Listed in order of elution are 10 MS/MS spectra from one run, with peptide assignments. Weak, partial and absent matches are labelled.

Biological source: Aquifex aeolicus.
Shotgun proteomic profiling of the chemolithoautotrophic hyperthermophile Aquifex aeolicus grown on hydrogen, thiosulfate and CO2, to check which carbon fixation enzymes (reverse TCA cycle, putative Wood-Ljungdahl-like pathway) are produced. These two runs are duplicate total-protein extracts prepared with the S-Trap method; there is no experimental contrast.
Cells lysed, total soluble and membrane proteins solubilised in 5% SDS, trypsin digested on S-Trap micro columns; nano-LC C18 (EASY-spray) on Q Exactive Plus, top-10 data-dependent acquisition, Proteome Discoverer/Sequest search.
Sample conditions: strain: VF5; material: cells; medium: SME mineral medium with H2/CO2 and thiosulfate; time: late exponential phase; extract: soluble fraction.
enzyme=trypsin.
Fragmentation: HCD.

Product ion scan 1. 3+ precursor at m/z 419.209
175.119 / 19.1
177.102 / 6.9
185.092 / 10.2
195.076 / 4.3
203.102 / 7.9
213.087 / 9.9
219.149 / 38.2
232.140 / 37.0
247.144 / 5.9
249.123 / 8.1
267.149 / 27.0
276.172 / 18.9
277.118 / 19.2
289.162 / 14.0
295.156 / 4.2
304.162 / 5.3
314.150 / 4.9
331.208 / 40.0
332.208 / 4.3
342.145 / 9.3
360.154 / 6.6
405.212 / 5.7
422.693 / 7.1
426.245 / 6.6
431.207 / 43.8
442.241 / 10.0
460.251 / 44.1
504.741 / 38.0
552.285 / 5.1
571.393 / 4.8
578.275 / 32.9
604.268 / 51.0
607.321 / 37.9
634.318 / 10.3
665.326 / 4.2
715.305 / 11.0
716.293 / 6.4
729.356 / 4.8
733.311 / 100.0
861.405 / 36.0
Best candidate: VFFKEGEENR via the M+1 peak [very strong]
Chemical formula: C56H83N15O18 | Share of listed intensity explained: 57% | Bonds covered: 7 of 9 | Neutral mass: 1254.605 Da (M+1 peak) | Residues whose order the peaks leave open: G6-E8
Fragment assignments:
175.119  y1+
289.162  y2+
604.268  y5+
733.311  y6+
861.405  y7+
431.207  y7++
504.741  y8++
578.275  y9++
247.144  b2+
715.305  y6-H2O+
422.693  y7-NH3++
634.318  b5-NH3+
219.149  a2+
276.172  int. FK
405.212  int. FKE
552.285  int. FFKE

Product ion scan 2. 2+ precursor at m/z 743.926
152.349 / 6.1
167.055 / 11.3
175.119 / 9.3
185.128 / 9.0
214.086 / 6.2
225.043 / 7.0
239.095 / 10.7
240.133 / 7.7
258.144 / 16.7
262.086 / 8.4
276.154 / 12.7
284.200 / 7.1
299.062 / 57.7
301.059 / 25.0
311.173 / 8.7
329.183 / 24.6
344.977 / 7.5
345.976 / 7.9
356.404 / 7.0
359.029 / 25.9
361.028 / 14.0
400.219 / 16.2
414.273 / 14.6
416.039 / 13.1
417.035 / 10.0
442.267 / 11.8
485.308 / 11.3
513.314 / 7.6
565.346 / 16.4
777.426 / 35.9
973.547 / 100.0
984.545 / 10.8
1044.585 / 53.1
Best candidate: LASGIAPVPDYVKR via the M+1 peak [very strong]
Chemical formula: C68H112N18O19 | Share of listed intensity explained: 52% | Bonds covered: 7 of 13 | Neutral mass: 1485.837 Da (M+1 peak) | Residues whose order the peaks leave open: L1-A2, S3-G4, P7-V8, P9-D10, Y11-K13
Fragment assignments:
175.119  y1+
565.346  y4+
777.426  y6+
973.547  y8+
1044.585  y9+
185.128  b2+
329.183  b4+
442.267  b5+
311.173  b4-H2O+
414.273  a5+
240.133  int. SGI-H2O
258.144  int. SGI

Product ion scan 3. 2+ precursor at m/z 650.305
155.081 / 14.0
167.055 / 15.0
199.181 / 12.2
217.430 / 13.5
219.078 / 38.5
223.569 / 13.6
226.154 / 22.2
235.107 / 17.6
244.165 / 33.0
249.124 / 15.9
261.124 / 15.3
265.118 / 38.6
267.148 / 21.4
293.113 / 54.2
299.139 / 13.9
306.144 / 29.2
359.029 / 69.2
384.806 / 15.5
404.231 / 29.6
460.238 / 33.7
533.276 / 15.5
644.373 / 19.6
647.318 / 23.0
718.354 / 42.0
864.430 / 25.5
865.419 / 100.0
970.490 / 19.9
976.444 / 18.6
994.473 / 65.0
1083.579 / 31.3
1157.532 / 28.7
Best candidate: AAYEFANQ(deam)WAK [moderate]; or AAYEFAN(deam)QWAK [very weak]
These differ only in where the modification sits.
Neutral mass: 1298.595 Da
Fragment assignments for the leading candidate:
404.231  y3+
533.276  y4+
647.318  y5+
718.354  y6+
865.419  y7+
994.473  y8+
1157.532  y9+
306.144  b3+
976.444  y8-H2O+

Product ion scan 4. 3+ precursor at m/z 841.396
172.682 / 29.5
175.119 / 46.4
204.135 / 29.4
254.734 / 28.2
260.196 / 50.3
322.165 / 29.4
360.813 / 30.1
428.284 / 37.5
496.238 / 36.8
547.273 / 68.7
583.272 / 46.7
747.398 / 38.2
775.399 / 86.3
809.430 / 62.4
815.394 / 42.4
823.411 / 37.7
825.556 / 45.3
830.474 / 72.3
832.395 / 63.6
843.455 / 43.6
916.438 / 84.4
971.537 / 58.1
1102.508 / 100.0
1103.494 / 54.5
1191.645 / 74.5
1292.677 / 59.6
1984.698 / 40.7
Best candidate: IKTGEEITVSC(cam)AEGETGYVYEGK via the M+2 peak [strong]
Chemical formula: C108H170N26O41S | Share of listed intensity explained: 25% | Bonds covered: 6 of 22 | Neutral mass: 2521.166 Da (M+2 peak) | Residues whose order the peaks leave open: I1-V9, S10-E13, G14-E15, G17-V19, Y20-E21, G22-K23
Fragment assignments:
204.135  y2+
496.238  y4+
815.394  y7+
916.438  y8+
1102.508  y10+
971.537  b9+

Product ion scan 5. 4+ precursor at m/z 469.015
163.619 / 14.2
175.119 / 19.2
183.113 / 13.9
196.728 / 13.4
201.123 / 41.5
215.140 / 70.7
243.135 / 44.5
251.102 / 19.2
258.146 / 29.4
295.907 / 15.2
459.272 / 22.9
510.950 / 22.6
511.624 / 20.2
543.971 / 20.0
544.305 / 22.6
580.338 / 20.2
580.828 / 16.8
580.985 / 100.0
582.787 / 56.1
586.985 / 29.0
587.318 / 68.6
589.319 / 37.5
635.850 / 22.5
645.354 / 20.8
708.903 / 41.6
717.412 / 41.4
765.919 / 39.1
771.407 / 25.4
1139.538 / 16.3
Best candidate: IEVNKELESLKEALEK via the M+1 peak [very strong]
Chemical formula: C82H142N20O29 | Share of listed intensity explained: 64% | Bonds covered: 8 of 15 | Neutral mass: 1872.031 Da (M+1 peak) | Residues whose order the peaks leave open: K5-E6, L7-E8, S9-L10, E12-K16
Fragment assignments:
589.319  y5+
717.412  y6+
459.272  y8++
580.338  y10++
708.903  y12++
765.919  y13++
510.950  y13+++
543.971  y14+++
586.985  y15+++
243.135  b2+
258.146  y2-H2O+
635.850  y11-H2O++
215.140  a2+
183.113  int. SL-H2O
201.123  int. SL
544.305  y14+++ 13C
587.318  y15+++ 13C

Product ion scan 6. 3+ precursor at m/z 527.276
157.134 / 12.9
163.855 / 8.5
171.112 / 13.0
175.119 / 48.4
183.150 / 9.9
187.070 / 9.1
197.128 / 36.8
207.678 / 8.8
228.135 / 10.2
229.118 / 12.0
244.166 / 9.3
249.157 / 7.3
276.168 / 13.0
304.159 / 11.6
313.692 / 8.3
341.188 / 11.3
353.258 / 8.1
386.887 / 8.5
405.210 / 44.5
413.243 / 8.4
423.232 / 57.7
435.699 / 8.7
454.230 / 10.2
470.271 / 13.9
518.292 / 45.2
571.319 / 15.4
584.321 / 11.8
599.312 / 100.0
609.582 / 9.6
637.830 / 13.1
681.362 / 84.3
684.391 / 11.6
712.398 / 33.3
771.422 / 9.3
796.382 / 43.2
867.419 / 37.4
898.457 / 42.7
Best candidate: RLAEEIADYLTER via the M+1 peak [very strong]
Chemical formula: C68H111N19O24 | Share of listed intensity explained: 64% | Bonds covered: 9 of 12 | Neutral mass: 1578.806 Da (M+1 peak) | Residues whose order the peaks leave open: R1-E4
Fragment assignments:
175.119  y1+
304.159  y2+
405.210  y3+
518.292  y4+
681.362  y5+
341.188  y5++
796.382  y6+
867.419  y7+
470.271  b4+
599.312  b5+
712.398  b6+
898.457  b8+
571.319  a5+
187.070  int. AD

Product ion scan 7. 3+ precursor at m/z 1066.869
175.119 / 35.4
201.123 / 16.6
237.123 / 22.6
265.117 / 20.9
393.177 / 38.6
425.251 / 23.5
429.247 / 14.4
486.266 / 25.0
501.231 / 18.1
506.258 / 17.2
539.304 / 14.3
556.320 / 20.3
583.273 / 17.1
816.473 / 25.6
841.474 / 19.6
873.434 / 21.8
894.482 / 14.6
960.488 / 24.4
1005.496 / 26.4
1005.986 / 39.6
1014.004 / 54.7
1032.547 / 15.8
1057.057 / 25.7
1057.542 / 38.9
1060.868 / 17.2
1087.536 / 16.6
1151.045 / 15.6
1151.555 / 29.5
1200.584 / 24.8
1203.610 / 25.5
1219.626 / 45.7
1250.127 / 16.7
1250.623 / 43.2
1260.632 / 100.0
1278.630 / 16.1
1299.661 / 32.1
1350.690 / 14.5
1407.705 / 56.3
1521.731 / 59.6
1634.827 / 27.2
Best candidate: DLGNTVVVVEHDPETIESADHVIELGPGAGK via the M+1 peak [strong]
Chemical formula: C138H221N37O50 | Share of listed intensity explained: 41% | Bonds covered: 11 of 30 | Neutral mass: 3197.585 Da (M+1 peak) | Residues whose order the peaks leave open: D1-T5, E10-D12, P13-E17, S18-D20, H21-V22, I23-L25, P27-K31
Fragment assignments:
429.247  y5+
486.266  y6+
841.474  y9+
539.304  y11++
1350.690  y14+
960.488  y19++
1151.045  y22++
1200.584  y23++
1250.127  y24++
1299.661  y25++
501.231  b5+
1278.630  b12+
583.273  b6-NH3+
1260.632  b12-H2O+
201.123  a2+
1060.868  prec-NH3+++
1151.555  y22++ 13C
1250.623  y24++ 13C

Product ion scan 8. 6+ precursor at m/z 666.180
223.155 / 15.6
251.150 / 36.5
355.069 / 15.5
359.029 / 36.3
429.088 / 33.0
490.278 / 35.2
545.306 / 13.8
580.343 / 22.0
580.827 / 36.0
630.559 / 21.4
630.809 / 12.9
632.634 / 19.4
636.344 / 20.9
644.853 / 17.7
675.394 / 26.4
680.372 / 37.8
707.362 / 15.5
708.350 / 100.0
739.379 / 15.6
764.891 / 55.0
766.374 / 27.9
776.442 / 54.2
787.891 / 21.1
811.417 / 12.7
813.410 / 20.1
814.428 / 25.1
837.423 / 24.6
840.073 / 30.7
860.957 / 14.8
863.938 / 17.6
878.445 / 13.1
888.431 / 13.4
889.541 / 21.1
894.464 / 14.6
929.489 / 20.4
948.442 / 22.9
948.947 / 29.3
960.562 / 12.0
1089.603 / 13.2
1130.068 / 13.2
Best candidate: HLGETIDIHGGGLDLVFPHHENEIAQAEAITGKPFAR via the M+2 peak [strong]
Chemical formula: C178H273N51O54 | Share of listed intensity explained: 57% | Bonds covered: 15 of 36 | Neutral mass: 3991.036 Da (M+2 peak) | Residues whose order the peaks leave open: H1-L2, G3-D7, I8-D14, P18-E23, A29-I30, G32-K33, P34-R37
Fragment assignments:
490.278  y4+
675.394  y6+
776.442  y7+
960.562  y9+
1089.603  y10+
545.306  y10++
580.827  y11++
644.853  y12++
680.372  y13++
739.379  y20+++
251.150  b2+
766.374  b7+
708.350  b14++
764.891  b15++
814.428  b16++
840.073  b23+++
636.344  y12-NH3++
223.155  a2+

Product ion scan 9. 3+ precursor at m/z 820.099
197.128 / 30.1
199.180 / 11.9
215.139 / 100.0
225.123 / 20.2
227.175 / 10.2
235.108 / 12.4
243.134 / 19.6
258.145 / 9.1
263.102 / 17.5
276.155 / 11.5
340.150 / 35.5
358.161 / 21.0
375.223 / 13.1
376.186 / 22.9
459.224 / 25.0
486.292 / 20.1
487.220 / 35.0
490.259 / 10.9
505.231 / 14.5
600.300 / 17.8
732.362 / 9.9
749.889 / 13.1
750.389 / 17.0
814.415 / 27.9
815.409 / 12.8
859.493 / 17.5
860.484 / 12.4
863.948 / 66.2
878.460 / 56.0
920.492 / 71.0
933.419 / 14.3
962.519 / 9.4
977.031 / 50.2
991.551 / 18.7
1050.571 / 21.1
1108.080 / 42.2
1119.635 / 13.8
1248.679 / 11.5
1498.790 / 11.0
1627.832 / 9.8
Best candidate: EIDFLIVESYEKLPYKDVEK via the M+1 peak [very strong]
Chemical formula: C115H177N23O36 | Share of listed intensity explained: 85% | Bonds covered: 14 of 19 | Neutral mass: 2457.275 Da (M+1 peak) | Residues whose order the peaks leave open: E1-I2, S9-Y10, P14-Y15, E19-K20
Fragment assignments:
276.155  y2+
375.223  y3+
490.259  y4+
878.460  y7+
991.551  y8+
1119.635  y9+
1248.679  y10+
1498.790  y12+
749.889  y12++
1627.832  y13+
814.415  y13++
863.948  y14++
977.031  y16++
1050.571  y17++
1108.080  y18++
243.134  b2+
358.161  b3+
505.231  b4+
920.492  b15++
258.145  y2-H2O+
225.123  b2-H2O+
340.150  b3-H2O+
487.220  b4-H2O+
600.300  b5-H2O+
215.139  a2+
199.180  int. LI-CO
227.175  int. LI
235.108  int. DF-CO
263.102  int. DF
376.186  int. IDF
732.362  int. PYKDVE
750.389  y12++ 13C

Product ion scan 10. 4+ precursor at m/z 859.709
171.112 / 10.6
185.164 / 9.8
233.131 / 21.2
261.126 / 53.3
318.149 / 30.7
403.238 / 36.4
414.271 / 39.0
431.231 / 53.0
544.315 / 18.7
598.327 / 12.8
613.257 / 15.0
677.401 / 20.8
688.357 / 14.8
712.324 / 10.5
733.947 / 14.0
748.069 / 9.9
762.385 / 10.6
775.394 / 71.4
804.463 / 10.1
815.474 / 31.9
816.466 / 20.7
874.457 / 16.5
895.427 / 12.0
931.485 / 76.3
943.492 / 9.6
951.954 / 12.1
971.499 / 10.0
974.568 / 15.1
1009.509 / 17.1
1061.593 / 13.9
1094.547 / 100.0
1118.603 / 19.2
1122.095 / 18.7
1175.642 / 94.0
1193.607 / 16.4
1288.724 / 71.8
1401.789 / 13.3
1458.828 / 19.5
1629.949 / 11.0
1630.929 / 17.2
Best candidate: VLKDIDKLIVTDIYPASENNVYGVSAEELAR via the M+1 peak [moderate]; or VLKDIDKLIVTDIYPASENN(deam)VYGVSAEELAR [very weak]; or VLKDIDKLIVTDIYPASEN(deam)NVYGVSAEELAR [very weak]
Either deamidation, or the instrument picked a heavier isotope.
Neutral mass: 3434.807 Da (M+1 peak)
Fragment assignments for the leading candidate:
688.357  y6+
775.394  y7+
874.457  y8+
931.485  y9+
1094.547  y10+
1193.607  y11+
677.401  b12++
733.947  b13++
1629.949  b14+
815.474  b14++
748.069  b20+++
185.164  a2+
613.257  int. PASENN